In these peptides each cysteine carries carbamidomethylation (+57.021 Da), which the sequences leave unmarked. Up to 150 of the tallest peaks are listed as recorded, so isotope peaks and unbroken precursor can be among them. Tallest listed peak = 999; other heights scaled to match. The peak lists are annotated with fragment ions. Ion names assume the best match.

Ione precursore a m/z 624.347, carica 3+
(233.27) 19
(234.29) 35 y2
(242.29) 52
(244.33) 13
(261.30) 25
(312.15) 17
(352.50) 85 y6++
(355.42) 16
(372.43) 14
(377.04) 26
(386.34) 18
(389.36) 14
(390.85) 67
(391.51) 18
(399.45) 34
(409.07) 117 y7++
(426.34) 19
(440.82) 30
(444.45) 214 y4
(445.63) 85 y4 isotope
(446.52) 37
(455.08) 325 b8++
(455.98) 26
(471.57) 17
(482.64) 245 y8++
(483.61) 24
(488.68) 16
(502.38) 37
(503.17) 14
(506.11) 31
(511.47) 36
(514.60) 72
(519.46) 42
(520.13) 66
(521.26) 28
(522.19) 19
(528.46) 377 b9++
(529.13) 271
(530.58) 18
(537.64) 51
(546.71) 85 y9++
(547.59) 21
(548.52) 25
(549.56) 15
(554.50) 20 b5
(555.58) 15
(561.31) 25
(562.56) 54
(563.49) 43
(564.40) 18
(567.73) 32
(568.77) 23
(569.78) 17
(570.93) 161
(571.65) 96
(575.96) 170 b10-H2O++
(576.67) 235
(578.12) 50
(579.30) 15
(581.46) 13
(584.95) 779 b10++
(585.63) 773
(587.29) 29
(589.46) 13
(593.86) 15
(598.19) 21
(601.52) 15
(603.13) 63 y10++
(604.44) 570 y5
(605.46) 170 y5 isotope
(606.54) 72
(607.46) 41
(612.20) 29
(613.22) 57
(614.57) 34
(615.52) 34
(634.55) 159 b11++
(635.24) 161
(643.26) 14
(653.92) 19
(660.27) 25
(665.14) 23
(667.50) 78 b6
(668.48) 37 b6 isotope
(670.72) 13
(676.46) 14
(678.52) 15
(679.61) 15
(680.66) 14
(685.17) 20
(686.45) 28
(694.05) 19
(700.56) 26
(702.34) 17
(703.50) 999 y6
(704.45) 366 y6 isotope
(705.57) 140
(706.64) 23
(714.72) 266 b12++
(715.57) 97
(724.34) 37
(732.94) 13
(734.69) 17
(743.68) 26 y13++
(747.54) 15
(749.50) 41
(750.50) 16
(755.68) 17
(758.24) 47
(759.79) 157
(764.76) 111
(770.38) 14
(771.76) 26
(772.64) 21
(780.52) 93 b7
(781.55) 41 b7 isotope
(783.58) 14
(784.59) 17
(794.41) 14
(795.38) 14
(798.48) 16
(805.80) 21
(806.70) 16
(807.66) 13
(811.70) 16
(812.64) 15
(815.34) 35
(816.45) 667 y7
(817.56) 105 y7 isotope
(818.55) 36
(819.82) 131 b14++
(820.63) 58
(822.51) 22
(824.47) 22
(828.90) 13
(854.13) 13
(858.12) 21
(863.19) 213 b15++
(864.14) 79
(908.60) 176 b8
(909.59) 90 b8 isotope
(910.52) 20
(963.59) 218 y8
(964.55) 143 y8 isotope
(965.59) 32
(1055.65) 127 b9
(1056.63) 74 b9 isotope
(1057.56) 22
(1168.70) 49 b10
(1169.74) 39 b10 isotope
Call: TFHPALLQFLVCPLSK - secure
Mods: only the fixed ones
Intensity explained: 60%
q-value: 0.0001
Observed mass: 1870.019 Da
Stretches of unproven order: T1-H3, P4-A5, P13-L14

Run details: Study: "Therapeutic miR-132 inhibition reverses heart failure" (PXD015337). Taxonomy: Rattus norvegicus. Sample conditions: material: neonatal rat cardiomyocytes, membrane protein fraction. The peptides come from proteins digested with trypsin. The instrument was Orbitrap Fusion Lumos. Fragment tolerance: 0.5 m/z.